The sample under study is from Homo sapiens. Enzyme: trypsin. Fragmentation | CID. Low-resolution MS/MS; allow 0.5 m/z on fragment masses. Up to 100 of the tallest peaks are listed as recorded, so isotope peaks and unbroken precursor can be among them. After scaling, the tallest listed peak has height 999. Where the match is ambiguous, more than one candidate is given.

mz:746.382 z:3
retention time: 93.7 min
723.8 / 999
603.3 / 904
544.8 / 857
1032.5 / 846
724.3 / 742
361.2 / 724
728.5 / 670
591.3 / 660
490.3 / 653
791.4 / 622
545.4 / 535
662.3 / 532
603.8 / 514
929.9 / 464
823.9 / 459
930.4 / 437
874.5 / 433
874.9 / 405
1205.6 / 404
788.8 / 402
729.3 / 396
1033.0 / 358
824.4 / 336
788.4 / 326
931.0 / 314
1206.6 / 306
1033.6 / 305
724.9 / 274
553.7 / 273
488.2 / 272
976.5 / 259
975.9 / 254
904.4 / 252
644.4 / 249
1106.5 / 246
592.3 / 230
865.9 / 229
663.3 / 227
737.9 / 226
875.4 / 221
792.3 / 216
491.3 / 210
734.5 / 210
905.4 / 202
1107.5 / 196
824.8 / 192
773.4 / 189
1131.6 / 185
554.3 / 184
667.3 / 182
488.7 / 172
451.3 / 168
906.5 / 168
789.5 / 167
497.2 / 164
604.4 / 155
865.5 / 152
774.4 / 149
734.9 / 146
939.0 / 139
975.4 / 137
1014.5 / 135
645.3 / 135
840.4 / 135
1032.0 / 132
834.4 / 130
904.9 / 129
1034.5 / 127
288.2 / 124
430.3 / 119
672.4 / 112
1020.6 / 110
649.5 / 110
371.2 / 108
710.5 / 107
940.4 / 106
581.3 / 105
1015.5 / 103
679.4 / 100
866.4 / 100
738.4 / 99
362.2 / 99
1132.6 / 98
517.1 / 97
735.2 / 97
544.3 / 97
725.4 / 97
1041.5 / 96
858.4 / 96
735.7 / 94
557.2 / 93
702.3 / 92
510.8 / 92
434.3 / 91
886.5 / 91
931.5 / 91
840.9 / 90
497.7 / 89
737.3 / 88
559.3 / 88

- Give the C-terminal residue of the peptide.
  That is arginine (R).

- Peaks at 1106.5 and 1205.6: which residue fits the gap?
  The observed gap, 99.1, agrees with the residue mass of valine (V), 99.1.

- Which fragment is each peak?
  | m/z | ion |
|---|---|
| 361.2 | y2 +WR |
| 490.3 | y3 +E |
| 591.3 | y4 +T |
| 662.3 | y5 +A |
| 791.4 | y6 +E |
| 904.4 | y7 +L |
| 1131.6 | y9 +VQ |
| 434.3 | b1 +(+304.21)-E |
| 649.5 | b3 +SQ |
| 1106.5 | b7 |
| 1205.6 | b8 +V |
| 603.3 | b8^2 |
| 667.3 | b9^2 +Q |
| 723.8 | b10^2 +L |
| 788.8 | b11^2 +E |
| 823.9 | b12^2 +A |
| 874.5 | b13^2 +T |
| 939.0 | b14^2 +E |
| 1032.0 | b15^2 +W |
| 644.4 | y5-18 |
| 773.4 | y6-18 |
| 886.5 | y7-18 |
| 976.5 | b6-17 |
| 362.2 | y2 M+1 |
| 491.3 | y3 M+1 |
| 592.3 | y4 M+1 |
| 663.3 | y5 M+1 |
| 792.3 | y6 M+1 |
| 1107.5 | b7 M+1 |
| 1132.6 | y9 M+1 |
| 1206.6 | b8 M+1 |

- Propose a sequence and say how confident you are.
  (+304.21)-ESQEQSLVQLEATEWR [0.99]

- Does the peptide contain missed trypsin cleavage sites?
  No site was missed.

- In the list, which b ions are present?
  b1, b3, b7, b8, b9, b10, b11, b12, b13, b14 and b15.

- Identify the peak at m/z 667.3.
  The signal at m/z 667.3 corresponds to b9^2, namely the first 9 residues (ESQEQSLVQ), charge 2+.

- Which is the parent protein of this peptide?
  Phostensin (PPP1R18, Q6NYC8), residues 247 to 262.